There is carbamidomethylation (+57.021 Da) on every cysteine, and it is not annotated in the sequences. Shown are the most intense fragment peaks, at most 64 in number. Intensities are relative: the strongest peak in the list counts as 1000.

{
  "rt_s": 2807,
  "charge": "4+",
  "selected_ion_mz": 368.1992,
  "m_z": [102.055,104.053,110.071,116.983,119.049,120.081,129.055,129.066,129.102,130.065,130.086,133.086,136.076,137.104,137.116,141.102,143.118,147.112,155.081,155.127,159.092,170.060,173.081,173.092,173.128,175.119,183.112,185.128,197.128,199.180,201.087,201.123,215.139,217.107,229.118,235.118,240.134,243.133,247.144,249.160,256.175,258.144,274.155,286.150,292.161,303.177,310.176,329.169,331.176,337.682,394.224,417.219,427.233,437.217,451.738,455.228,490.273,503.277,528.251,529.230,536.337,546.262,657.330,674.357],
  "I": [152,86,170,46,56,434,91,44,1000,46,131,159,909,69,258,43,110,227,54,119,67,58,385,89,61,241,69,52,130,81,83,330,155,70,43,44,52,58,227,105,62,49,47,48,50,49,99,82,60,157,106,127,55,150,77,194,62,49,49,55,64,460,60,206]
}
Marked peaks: 102.055: E immonium; 136.076: Y immonium; 175.119: y1; 274.155: b2-H2O; 286.150: y2-NH3; 303.177: y2; 329.169: y5-NH3^2; 337.682: y5^2; 394.224: y6^2; 417.219: y3; 427.233: a3; 437.217: b3-H2O; 451.738: y7^2; 455.228: b3; 528.251: y4-H2O; 529.230: y4-NH3; 546.262: y4; 657.330: y5-NH3; 674.357: y5
Peptide matches:
1. KYYLDLKENQR	0.99
Modified residues: none | Calculated monoisotopic mass: 1468.7674 Da | Observed mass: 1468.768 Da

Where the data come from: The sample was prepared from Homo sapiens. The sample: material: breast tumour tissue (FFPE) spiked with super-SILAC mix. Digest: trypsin. Fragmentation technique: HCD.